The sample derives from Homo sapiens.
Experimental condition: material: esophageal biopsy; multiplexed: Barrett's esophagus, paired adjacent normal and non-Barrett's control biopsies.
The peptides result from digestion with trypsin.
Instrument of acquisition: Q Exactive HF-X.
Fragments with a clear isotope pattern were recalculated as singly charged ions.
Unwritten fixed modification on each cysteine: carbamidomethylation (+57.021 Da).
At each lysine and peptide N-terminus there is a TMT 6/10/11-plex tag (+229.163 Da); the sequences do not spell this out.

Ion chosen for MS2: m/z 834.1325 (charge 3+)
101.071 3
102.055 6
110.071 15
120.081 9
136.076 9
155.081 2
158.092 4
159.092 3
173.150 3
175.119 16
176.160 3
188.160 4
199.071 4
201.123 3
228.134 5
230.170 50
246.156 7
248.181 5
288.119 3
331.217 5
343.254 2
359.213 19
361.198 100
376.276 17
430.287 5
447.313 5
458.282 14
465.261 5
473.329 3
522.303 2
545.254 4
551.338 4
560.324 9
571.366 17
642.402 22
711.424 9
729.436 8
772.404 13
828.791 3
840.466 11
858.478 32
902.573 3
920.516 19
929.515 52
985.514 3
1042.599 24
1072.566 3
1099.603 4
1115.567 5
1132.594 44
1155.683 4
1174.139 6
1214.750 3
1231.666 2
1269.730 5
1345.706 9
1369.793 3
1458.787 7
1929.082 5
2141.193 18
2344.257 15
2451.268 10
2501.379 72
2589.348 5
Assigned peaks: y_1 +R at 175.12 | y_2 +W at 361.20 | y_5 +KSD at 920.52 | y_7 +PD at 1132.59 | y_8 +V at 1231.67 | y_9 +N at 1345.71 | y_10 +L at 1458.79 | b_1 +E at 359.21 | b_2 +V at 458.28 | b_3 +L at 571.37 | b_4 +A at 642.40 | b_5 +S at 729.44 | b_6 +E at 858.48 | b_7 +A at 929.52 | b_8 +I at 1042.60 | b_9 +L at 1155.68 | b_10 +N at 1269.73 | y_1-NH3 at 158.09 | y_7-NH3 at 1115.57 | b_5-H2O at 711.42 | b_6-H2O at 840.47 | a_1 at 331.22 | a_2 at 430.29 | int(LN) at 228.13 | int(ASE) at 288.12 | int(DKS) at 560.32 | int(PDKSD) at 772.40 | E immonium at 102.06 | W immonium at 159.09 | cleaved tag at 230.17
Leading candidate: EVLASEAILNVPDKSDWR 0.99
Modified residues: only the fixed ones
Chemical formula: C106[13C]8H184N26[15N]2O34
Monoisotopic mass: 2499.3739 Da
Bonds covered: 14 of 17
Taxon: Homo sapiens
Observed mass: 2499.376 Da
Order not shown by the fragments: P12-D13, K14-D16